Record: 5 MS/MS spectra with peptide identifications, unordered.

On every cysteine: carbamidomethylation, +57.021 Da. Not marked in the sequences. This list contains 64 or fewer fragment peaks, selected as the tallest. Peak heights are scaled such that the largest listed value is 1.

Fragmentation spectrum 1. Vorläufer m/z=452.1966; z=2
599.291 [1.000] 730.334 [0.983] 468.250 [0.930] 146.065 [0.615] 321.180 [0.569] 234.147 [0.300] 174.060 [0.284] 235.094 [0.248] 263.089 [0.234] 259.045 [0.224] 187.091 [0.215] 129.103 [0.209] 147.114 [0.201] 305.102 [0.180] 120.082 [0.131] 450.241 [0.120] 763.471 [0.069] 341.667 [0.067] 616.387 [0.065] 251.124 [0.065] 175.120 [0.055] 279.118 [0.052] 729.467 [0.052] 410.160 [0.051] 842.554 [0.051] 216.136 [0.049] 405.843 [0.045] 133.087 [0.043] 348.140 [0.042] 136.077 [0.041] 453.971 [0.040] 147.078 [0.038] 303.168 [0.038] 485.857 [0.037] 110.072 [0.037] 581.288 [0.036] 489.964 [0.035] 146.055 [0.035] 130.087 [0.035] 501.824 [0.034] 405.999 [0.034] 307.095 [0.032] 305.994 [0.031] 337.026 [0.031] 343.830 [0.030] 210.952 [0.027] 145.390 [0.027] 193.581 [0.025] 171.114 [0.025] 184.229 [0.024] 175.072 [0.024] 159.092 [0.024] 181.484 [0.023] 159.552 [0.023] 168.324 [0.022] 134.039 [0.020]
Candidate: [Acetyl]-MMMFSSK
How sure: 0.99
Bonds covered: 6 of 6 | Protein: Tryptophan 5-hydroxylase 2 (TPH2, Q8IWU9) | Observed mass: 902.379 Da
Peak identities:
599.291 [1.000][y5] 730.334 [0.983][y6] 468.250 [0.930][y4] 146.065 [0.615][a1] 321.180 [0.569][y3] 234.147 [0.300][y2] 174.060 [0.284][b1] 235.094 [0.248][internal MM-CO] 263.089 [0.234][internal MM] 259.045 [0.224][unknown] 187.091 [0.215][unknown] 129.103 [0.209][y1-H2O] 147.114 [0.201][y1] 305.102 [0.180][b2] 120.082 [0.131][immonium F] 450.241 [0.120][y4-H2O] 763.471 [0.069][unknown] 341.667 [0.067][unknown] 616.387 [0.065][unknown] 251.124 [0.065][internal MF-CO] 175.120 [0.055][unknown] 279.118 [0.052][internal MF] 729.467 [0.052][unknown] 410.160 [0.051][internal MMF] 842.554 [0.051][unknown] 216.136 [0.049][y2-H2O] 405.843 [0.045][unknown] 133.087 [0.043][unknown] 348.140 [0.042][unknown] 136.077 [0.041][unknown] 453.971 [0.040][unknown] 147.078 [0.038][internal SS-CO] 303.168 [0.038][y3-H2O] 485.857 [0.037][unknown] 110.072 [0.037][unknown] 581.288 [0.036][unknown] 489.964 [0.035][unknown] 146.055 [0.035][unknown] 130.087 [0.035][y1-NH3] 501.824 [0.034][unknown] 405.999 [0.034][unknown] 307.095 [0.032][unknown] 305.994 [0.031][unknown] 337.026 [0.031][unknown] 343.830 [0.030][unknown] 210.952 [0.027][unknown] 145.390 [0.027][unknown] 193.581 [0.025][unknown] 171.114 [0.025][unknown] 184.229 [0.024][unknown] 175.072 [0.024][internal SS] 159.092 [0.024][unknown] 181.484 [0.023][unknown] 159.552 [0.023][unknown] 168.324 [0.022][unknown] 134.039 [0.020][unknown]

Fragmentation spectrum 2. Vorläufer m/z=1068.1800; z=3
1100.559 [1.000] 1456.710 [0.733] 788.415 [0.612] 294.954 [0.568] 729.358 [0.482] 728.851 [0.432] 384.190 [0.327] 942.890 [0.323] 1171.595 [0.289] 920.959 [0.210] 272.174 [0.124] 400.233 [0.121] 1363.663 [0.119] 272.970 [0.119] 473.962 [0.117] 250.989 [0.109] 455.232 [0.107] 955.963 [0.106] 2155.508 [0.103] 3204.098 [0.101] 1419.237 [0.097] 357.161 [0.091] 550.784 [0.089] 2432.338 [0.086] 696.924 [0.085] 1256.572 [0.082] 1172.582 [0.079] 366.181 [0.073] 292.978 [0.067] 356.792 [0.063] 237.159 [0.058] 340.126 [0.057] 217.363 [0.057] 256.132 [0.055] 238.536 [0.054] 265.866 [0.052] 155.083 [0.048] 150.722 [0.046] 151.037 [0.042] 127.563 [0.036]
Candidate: TAQTSQPTNYTVAPASQPGMAPSQPGAYQPR
How sure: 0.90
Bonds covered: 8 of 30 | Protein: Protein TFG (TFG, Q92734) | Observed mass: 3201.518 Da
Peak identities:
1100.559 [1.000][y10] 1456.710 [0.733][y14] 788.415 [0.612][y7] 294.954 [0.568][unknown] 729.358 [0.482][y14^2 iso1] 728.851 [0.432][y14^2] 384.190 [0.327][b4-H2O] 942.890 [0.323][unknown] 1171.595 [0.289][y11] 920.959 [0.210][unknown] 272.174 [0.124][y2] 400.233 [0.121][y3] 1363.663 [0.119][b13] 272.970 [0.119][unknown] 473.962 [0.117][unknown] 250.989 [0.109][unknown] 455.232 [0.107][unknown] 955.963 [0.106][y19^2] 2155.508 [0.103][unknown] 3204.098 [0.101][unknown] 1419.237 [0.097][unknown] 357.161 [0.091][internal PGMA] 550.784 [0.089][y10^2] 2432.338 [0.086][unknown] 696.924 [0.085][unknown] 1256.572 [0.082][unknown] 1172.582 [0.079][unknown] 366.181 [0.073][unknown] 292.978 [0.067][unknown] 356.792 [0.063][unknown] 237.159 [0.058][unknown] 340.126 [0.057][unknown] 217.363 [0.057][unknown] 256.132 [0.055][internal PAS] 238.536 [0.054][unknown] 265.866 [0.052][unknown] 155.083 [0.048][b2-H2O] 150.722 [0.046][unknown] 151.037 [0.042][unknown] 127.563 [0.036][unknown]

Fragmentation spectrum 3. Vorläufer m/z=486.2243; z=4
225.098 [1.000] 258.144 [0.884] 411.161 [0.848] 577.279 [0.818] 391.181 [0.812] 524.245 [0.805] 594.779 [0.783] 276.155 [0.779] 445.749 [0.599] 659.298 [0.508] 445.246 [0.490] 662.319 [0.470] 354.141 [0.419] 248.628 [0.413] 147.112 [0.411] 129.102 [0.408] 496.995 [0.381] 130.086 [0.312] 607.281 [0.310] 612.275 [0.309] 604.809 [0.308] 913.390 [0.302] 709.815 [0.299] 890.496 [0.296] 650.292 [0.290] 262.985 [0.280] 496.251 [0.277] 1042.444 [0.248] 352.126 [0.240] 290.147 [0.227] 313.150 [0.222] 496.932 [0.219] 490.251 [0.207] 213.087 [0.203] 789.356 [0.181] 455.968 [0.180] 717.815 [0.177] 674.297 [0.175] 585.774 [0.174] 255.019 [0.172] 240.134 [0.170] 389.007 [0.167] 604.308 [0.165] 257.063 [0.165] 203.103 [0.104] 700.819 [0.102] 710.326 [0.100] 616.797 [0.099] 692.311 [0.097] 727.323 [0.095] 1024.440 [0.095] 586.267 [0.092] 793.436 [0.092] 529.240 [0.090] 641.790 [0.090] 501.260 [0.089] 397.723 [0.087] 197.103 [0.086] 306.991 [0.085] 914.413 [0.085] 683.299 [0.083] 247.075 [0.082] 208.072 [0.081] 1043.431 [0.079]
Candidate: SHEGLTENREPDSVDEK
How sure: 0.99
Bonds covered: 13 of 16 | Protein: DNA polymerase iota (POLI, Q9UNA4) | Observed mass: 1940.868 Da
Peak identities:
225.098 [1.000][b2] 258.144 [0.884][y2-H2O] 411.161 [0.848][b4] 577.279 [0.818][y5] 391.181 [0.812][y3] 524.245 [0.805][b5] 594.779 [0.783][y10^2] 276.155 [0.779][y2] 445.749 [0.599][unknown] 659.298 [0.508][y11^2] 445.246 [0.490][unknown] 662.319 [0.470][unknown] 354.141 [0.419][b3] 248.628 [0.413][unknown] 147.112 [0.411][y1] 129.102 [0.408][y1-H2O] 496.995 [0.381][unknown] 130.086 [0.312][y1-NH3] 607.281 [0.310][b6-H2O] 612.275 [0.309][unknown] 604.809 [0.308][unknown] 913.390 [0.302][unknown] 709.815 [0.299][y12^2] 890.496 [0.296][unknown] 650.292 [0.290][y11-H2O^2] 262.985 [0.280][unknown] 496.251 [0.277][a5] 1042.444 [0.248][unknown] 352.126 [0.240][unknown] 290.147 [0.227][unknown] 313.150 [0.222][b6^2] 496.932 [0.219][unknown] 490.251 [0.207][y4] 213.087 [0.203][internal PD] 789.356 [0.181][y7] 455.968 [0.180][unknown] 717.815 [0.177][b13-H2O^2] 674.297 [0.175][y6-H2O] 585.774 [0.174][y10-H2O^2] 255.019 [0.172][unknown] 240.134 [0.170][unknown] 389.007 [0.167][unknown] 604.308 [0.165][unknown] 257.063 [0.165][unknown] 203.103 [0.104][unknown] 700.819 [0.102][y12-H2O^2] 710.326 [0.100][unknown] 616.797 [0.099][unknown] 692.311 [0.097][y6] 727.323 [0.095][unknown] 1024.440 [0.095][unknown] 586.267 [0.092][y10-NH3^2] 793.436 [0.092][unknown] 529.240 [0.090][y9-NH3^2] 641.790 [0.090][unknown] 501.260 [0.089][unknown] 397.723 [0.087][unknown] 197.103 [0.086][a2] 306.991 [0.085][unknown] 914.413 [0.085][unknown] 683.299 [0.083][b12^2] 247.075 [0.082][unknown] 208.072 [0.081][unknown] 1043.431 [0.079][unknown]

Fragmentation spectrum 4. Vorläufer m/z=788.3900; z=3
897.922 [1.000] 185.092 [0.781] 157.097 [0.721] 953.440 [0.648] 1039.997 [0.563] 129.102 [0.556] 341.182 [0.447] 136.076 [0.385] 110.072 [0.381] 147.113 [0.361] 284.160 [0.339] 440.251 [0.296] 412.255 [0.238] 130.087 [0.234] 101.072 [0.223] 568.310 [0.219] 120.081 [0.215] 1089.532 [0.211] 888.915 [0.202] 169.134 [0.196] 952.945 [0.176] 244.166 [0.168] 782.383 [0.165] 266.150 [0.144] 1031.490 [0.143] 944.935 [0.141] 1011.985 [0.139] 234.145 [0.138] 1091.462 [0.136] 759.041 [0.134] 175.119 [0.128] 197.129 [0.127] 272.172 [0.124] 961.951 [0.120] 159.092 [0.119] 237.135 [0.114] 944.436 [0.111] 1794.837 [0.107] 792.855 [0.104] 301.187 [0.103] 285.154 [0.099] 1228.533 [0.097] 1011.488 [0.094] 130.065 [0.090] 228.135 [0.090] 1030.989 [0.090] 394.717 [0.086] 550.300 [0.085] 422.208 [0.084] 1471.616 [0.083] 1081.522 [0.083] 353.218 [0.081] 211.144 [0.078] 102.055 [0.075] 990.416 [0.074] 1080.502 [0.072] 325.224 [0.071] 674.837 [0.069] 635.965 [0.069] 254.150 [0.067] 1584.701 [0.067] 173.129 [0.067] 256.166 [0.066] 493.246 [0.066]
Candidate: SPVGVQPILNEHTFCVGMSKY
How sure: 0.90
Bonds covered: 5 of 20 | Protein: Haptoglobin-related protein (HPR, P00739) | Observed mass: 2362.148 Da
Peak identities:
897.922 [1.000][unknown] 185.092 [0.781][b2] 157.097 [0.721][a2] 953.440 [0.648][unknown] 1039.997 [0.563][unknown] 129.102 [0.556][unknown] 341.182 [0.447][b4] 136.076 [0.385][immonium Y] 110.072 [0.381][immonium H] 147.113 [0.361][unknown] 284.160 [0.339][b3] 440.251 [0.296][b5] 412.255 [0.238][a5] 130.087 [0.234][unknown] 101.072 [0.223][immonium Q] 568.310 [0.219][b6] 120.081 [0.215][immonium F] 1089.532 [0.211][unknown] 888.915 [0.202][unknown] 169.134 [0.196][internal PV-CO] 952.945 [0.176][unknown] 244.166 [0.168][unknown] 782.383 [0.165][precursor-H2O^3] 266.150 [0.144][b3-H2O] 1031.490 [0.143][y18-H2O^2] 944.935 [0.141][unknown] 1011.985 [0.139][y17^2] 234.145 [0.138][unknown] 1091.462 [0.136][unknown] 759.041 [0.134][unknown] 175.119 [0.128][unknown] 197.129 [0.127][internal PV] 272.172 [0.124][unknown] 961.951 [0.120][unknown] 159.092 [0.119][unknown] 237.135 [0.114][unknown] 944.436 [0.111][unknown] 1794.837 [0.107][unknown] 792.855 [0.104][unknown] 301.187 [0.103][unknown] 285.154 [0.099][internal GVQ] 1228.533 [0.097][unknown] 1011.488 [0.094][unknown] 130.065 [0.090][unknown] 228.135 [0.090][internal VQ] 1030.989 [0.090][unknown] 394.717 [0.086][unknown] 550.300 [0.085][b6-H2O] 422.208 [0.084][unknown] 1471.616 [0.083][unknown] 1081.522 [0.083][y19-NH3^2] 353.218 [0.081][internal PVGV] 211.144 [0.078][internal PI] 102.055 [0.075][immonium E] 990.416 [0.074][unknown] 1080.502 [0.072][unknown] 325.224 [0.071][unknown] 674.837 [0.069][unknown] 635.965 [0.069][unknown] 254.150 [0.067][internal PVG] 1584.701 [0.067][unknown] 173.129 [0.067][unknown] 256.166 [0.066][a3] 493.246 [0.066][unknown]

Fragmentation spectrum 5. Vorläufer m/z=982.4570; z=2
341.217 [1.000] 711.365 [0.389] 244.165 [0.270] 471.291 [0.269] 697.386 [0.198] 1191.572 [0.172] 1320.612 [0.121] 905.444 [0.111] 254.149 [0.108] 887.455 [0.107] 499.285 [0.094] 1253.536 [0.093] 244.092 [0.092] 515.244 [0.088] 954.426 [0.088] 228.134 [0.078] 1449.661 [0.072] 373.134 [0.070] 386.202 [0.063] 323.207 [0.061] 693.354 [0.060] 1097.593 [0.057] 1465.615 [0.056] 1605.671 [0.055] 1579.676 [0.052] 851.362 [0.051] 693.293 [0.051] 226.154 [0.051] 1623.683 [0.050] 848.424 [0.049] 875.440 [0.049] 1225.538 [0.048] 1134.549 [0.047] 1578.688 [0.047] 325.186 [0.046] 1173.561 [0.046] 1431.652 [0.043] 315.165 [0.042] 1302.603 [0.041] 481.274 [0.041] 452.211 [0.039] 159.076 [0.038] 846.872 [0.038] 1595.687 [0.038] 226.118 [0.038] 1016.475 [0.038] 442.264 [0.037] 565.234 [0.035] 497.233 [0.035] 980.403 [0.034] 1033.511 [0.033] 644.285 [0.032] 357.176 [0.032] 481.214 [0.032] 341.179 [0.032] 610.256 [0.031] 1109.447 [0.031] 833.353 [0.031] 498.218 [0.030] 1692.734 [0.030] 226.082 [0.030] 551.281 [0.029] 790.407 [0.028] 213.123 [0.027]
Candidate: ASLNEEEGTQGHPDGTPPK
How sure: 0.99
Bonds covered: 15 of 18 | Protein: Pro-interleukin-16 (IL16, Q14005) | Observed mass: 1962.899 Da
Peak identities:
341.217 [1.000][y3] 711.365 [0.389][y7] 244.165 [0.270][y2] 471.291 [0.269][unknown] 697.386 [0.198][unknown] 1191.572 [0.172][y12] 1320.612 [0.121][y13] 905.444 [0.111][y9] 254.149 [0.108][b3-H2O] 887.455 [0.107][unknown] 499.285 [0.094][y5] 1253.536 [0.093][b12] 244.092 [0.092][internal NE] 515.244 [0.088][b5] 954.426 [0.088][unknown] 228.134 [0.078][internal LN] 1449.661 [0.072][y14] 373.134 [0.070][internal NEE] 386.202 [0.063][b4] 323.207 [0.061][y3-H2O] 693.354 [0.060][y7-H2O] 1097.593 [0.057][unknown] 1465.615 [0.056][b14] 1605.671 [0.055][b16-H2O] 1579.676 [0.052][unknown] 851.362 [0.051][unknown] 693.293 [0.051][unknown] 226.154 [0.051][y2-H2O] 1623.683 [0.050][b16] 848.424 [0.049][y8] 875.440 [0.049][unknown] 1225.538 [0.048][a12] 1134.549 [0.047][y11] 1578.688 [0.047][y15] 325.186 [0.046][unknown] 1173.561 [0.046][y12-H2O] 1431.652 [0.043][y14-H2O] 315.165 [0.042][internal SLN] 1302.603 [0.041][y13-H2O] 481.274 [0.041][y5-H2O] 452.211 [0.039][unknown] 159.076 [0.038][b2] 846.872 [0.038][y16^2] 1595.687 [0.038][a16] 226.118 [0.038][unknown] 1016.475 [0.038][y10-NH3] 442.264 [0.037][y4] 565.234 [0.035][unknown] 497.233 [0.035][b5-H2O] 980.403 [0.034][unknown] 1033.511 [0.033][y10] 644.285 [0.032][b6] 357.176 [0.032][internal LNE] 481.214 [0.032][unknown] 341.179 [0.032][unknown] 610.256 [0.031][unknown] 1109.447 [0.031][unknown] 833.353 [0.031][unknown] 498.218 [0.030][b5-NH3] 1692.734 [0.030][y16] 226.082 [0.030][internal NE-H2O] 551.281 [0.029][unknown] 790.407 [0.028][unknown] 213.123 [0.027][unknown]

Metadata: The sample is from Homo sapiens. Peptide fragmentation: HCD.